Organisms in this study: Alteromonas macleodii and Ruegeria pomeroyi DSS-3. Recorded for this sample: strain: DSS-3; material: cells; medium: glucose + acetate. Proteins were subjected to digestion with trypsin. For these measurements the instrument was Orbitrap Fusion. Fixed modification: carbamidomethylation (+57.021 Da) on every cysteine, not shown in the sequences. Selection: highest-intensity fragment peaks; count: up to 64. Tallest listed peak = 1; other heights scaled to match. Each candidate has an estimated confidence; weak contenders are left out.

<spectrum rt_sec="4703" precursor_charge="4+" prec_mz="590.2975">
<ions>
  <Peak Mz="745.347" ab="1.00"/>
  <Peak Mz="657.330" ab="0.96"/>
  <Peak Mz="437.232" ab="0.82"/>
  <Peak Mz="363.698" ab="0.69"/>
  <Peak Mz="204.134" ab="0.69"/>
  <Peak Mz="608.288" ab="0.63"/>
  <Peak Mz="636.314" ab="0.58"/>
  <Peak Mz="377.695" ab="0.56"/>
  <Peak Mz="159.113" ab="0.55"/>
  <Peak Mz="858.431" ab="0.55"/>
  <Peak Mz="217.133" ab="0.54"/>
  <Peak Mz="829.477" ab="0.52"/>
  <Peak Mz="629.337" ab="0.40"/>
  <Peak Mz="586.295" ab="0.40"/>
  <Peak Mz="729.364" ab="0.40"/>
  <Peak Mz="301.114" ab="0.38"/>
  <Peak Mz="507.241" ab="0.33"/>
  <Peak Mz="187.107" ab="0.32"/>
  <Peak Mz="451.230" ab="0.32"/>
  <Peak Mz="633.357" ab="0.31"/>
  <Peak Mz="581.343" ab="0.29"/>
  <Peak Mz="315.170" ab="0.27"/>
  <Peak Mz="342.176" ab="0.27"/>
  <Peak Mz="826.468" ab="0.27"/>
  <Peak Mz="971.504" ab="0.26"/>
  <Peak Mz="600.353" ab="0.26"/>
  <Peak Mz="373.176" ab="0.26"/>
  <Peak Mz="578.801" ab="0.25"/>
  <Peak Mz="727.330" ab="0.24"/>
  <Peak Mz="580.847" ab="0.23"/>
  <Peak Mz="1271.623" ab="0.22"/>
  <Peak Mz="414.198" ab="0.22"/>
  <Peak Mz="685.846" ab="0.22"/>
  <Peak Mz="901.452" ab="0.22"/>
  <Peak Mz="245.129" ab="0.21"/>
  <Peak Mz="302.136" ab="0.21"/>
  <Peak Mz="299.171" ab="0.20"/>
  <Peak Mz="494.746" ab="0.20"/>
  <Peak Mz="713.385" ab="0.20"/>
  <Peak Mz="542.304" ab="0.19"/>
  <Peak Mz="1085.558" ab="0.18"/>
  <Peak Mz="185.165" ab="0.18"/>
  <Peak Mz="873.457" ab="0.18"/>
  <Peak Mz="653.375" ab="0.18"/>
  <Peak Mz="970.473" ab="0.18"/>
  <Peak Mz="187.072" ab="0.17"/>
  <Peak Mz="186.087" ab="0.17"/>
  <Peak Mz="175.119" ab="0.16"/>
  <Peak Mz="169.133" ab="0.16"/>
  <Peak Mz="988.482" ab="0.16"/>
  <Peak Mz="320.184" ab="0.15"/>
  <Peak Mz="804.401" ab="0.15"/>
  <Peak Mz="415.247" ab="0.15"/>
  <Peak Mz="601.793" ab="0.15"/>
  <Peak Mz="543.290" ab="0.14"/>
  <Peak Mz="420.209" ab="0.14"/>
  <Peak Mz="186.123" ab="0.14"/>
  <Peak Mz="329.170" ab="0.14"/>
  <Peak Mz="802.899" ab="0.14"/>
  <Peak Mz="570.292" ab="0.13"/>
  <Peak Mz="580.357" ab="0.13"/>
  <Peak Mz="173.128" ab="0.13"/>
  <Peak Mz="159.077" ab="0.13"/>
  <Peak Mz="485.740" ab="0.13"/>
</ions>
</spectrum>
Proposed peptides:
1. DKRGEAPFSVDANLLHTSSEGK: 99%
Modified residues: none
Formula: C100H160N30O36
Theoretical neutral mass: 2357.1612 Da
Intensity explained: 65%
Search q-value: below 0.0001
Organism: Ruegeria pomeroyi
Precursor neutral mass: 2357.161 Da
Residues whose order the peaks leave open: D1-E5, N13-L14, S19-E20, G21-K22
Matched peaks: [(204.134, "y2+"), (420.209, "y4+"), (507.241, "y5+"), (608.288, "y6+"), (745.347, "y7+"), (373.176, "y7++"), (858.431, "y8+"), (1085.558, "y10+"), (578.801, "y11++"), (1271.623, "y12+"), (636.314, "y12++"), (685.846, "y13++"), (729.364, "y14++"), (802.899, "y15++"), (586.295, "b5+"), (657.330, "b6+"), (329.170, "b6++"), (377.695, "b7++"), (901.452, "b8+"), (451.230, "b8++"), (988.482, "b9+"), (494.746, "b9++"), (601.793, "b11++"), (186.123, "y2-H2O+"), (187.107, "y2-NH3+"), (727.330, "y7-H2O+"), (570.292, "y11-NH3++"), (970.473, "b9-H2O+"), (485.740, "b9-H2O++"), (629.337, "a6+"), (873.457, "a8+"), (159.077, "int. GE-CO"), (186.087, "int. AN"), (187.072, "int. GE"), (217.133, "int. PF-CO"), (245.129, "int. PF"), (299.171, "int. ANL"), (301.114, "int. DAN"), (302.136, "int. SVD"), (414.198, "int. DANL")]